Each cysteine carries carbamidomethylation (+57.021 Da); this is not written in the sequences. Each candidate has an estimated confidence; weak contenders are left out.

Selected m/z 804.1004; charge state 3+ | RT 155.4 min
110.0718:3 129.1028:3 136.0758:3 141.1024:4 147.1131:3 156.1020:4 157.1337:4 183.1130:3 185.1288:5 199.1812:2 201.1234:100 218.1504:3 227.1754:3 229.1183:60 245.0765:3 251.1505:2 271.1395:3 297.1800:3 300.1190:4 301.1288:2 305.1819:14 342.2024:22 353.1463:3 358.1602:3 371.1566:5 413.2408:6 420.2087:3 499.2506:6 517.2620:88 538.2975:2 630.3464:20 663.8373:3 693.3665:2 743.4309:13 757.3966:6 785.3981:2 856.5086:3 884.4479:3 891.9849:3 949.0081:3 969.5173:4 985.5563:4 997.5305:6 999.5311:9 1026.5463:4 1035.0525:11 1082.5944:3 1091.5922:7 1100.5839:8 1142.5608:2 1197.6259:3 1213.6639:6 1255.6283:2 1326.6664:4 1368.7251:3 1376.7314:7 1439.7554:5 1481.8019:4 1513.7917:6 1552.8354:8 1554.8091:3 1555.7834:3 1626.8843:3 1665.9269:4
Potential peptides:
- DILATNGVIHYIDELLIPDSAK - 99%
Elemental formula: C109H176N26O35
Calculated mass: 2409.2791 Da
Precursor error: +0.1 ppm
Matched intensity: 85%
Backbone bonds with an ion: 19 of 21
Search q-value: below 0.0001
Protein match: Transforming growth factor-beta-induced protein ig-h3 (TGFBI, Q15582)
Measured neutral mass: 2409.279 Da
Order not shown by the fragments: D1-I2, G7-V8
Assigned peaks:
110.0718 3 H immonium
129.1028 3 y1-18
136.0758 3 Y immonium
141.1024 4 n/a
147.1131 3 y1
156.1020 4 n/a
157.1337 4 internal LA-28
183.1130 3 n/a
185.1288 5 internal LA
199.1812 2 internal IL-28
201.1234 100 a2
218.1504 3 y2
227.1754 3 internal IL
229.1183 60 b2
245.0765 3 internal DE
251.1505 2 internal IH
271.1395 3 internal NGV
297.1800 3 n/a
300.1190 4 internal PDS
301.1288 2 internal HY
305.1819 14 y3
342.2024 22 b3
353.1463 3 n/a
358.1602 3 internal IDE
371.1566 5 internal PDSA
413.2408 6 b4
420.2087 3 y4
499.2506 6 y5-18
517.2620 88 y5
538.2975 2 n/a
630.3464 20 y6
663.8373 3 n/a
693.3665 2 n/a
743.4309 13 y7
757.3966 6 y13(2+)
785.3981 2 n/a
856.5086 3 y8
884.4479 3 n/a
891.9849 3 y16(2+)
949.0081 3 y17(2+)
969.5173 4 n/a
985.5563 4 y9
997.5305 6 n/a
999.5311 9 y18(2+)
1026.5463 4 n/a
1035.0525 11 y19(2+)
1082.5944 3 n/a
1091.5922 7 y20(2+)
1100.5839 8 y10
1142.5608 2 n/a
1197.6259 3 b11
1213.6639 6 y11
1255.6283 2 n/a
1326.6664 4 n/a
1368.7251 3 n/a
1376.7314 7 y12
1439.7554 5 n/a
1481.8019 4 n/a
1513.7917 6 y13
1552.8354 8 n/a
1554.8091 3 n/a
1555.7834 3 n/a
1626.8843 3 y14
1665.9269 4 n/a

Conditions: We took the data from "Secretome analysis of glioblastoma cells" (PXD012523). The analysed material came from Homo sapiens. Experimental condition: strain: LN308 glioblastoma cell line; material: conditioned medium (secretome); medium: serum-free DMEM; extract: ethanol-precipitated proteins, tryptic digest. enzyme=trypsin. Instrument: Q Exactive, HCD.